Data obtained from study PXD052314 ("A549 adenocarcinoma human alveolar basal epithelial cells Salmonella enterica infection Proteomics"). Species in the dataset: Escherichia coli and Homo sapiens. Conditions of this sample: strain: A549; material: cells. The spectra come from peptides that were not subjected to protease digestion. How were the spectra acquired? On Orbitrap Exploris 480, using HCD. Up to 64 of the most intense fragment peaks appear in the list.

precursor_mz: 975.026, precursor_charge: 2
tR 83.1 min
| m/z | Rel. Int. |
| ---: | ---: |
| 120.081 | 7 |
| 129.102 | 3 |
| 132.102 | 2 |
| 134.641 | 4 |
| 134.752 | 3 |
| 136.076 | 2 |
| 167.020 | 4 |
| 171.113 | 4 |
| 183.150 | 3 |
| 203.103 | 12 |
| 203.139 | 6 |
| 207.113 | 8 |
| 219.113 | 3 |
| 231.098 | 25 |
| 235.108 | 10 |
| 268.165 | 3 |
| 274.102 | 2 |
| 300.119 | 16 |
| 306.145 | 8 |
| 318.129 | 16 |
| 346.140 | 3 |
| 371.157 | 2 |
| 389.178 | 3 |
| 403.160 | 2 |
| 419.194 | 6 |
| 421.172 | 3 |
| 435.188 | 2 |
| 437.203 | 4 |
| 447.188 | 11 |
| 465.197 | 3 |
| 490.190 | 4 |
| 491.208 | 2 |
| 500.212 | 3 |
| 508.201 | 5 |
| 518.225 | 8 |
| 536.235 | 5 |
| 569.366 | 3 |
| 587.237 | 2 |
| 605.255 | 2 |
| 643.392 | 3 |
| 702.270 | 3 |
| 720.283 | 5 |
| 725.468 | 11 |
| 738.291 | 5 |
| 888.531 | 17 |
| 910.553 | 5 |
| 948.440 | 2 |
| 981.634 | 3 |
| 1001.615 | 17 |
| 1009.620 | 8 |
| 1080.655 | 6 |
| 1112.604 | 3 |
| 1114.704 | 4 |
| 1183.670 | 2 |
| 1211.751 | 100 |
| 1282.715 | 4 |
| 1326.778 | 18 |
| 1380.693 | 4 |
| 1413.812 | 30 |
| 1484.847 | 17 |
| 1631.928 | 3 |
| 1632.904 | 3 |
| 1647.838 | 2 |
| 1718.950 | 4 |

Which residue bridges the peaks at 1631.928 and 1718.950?
Peak-to-peak difference 87.022; matches serine (S), residue mass 87.032.

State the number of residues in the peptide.
Its length is 18 residues.

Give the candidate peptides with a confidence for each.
{"TESFASDPILYRPVAVAL": "very strong, 99%"}

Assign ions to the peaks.
132.102 y1+, 203.139 y2+, 569.366 y6+, 725.468 y7+, 888.531 y8+, 1001.615 y9+, 1114.704 y10+, 1211.751 y11+, 1326.778 y12+, 1413.812 y13+, 1484.847 y14+, 1631.928 y15+, 1718.950 y16+, 231.098 b2+, 318.129 b3+, 465.197 b4+, 536.235 b5+, 738.291 b7+, 948.440 b9+, 1647.838 b15+, 300.119 b3-H2O+, 447.188 b4-H2O+, 518.225 b5-H2O+, 605.255 b6-H2O+, 720.283 b7-H2O+, 203.103 a2+, 437.203 a4+, 171.113 internal VA, 207.113 internal SF-CO, 219.113 internal FA, 235.108 internal SF, 268.165 internal PVA, 274.102 internal ASD, 306.145 internal SFA, 371.157 internal ASDP, 421.172 internal FASD, 435.188 internal ESFA, 643.392 internal PILYR, 120.081 immonium F, 136.076 immonium Y

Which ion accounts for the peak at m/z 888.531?
What appears at m/z 888.531 is y8+, namely the last 8 residues (YRPVAVAL), charge 1+.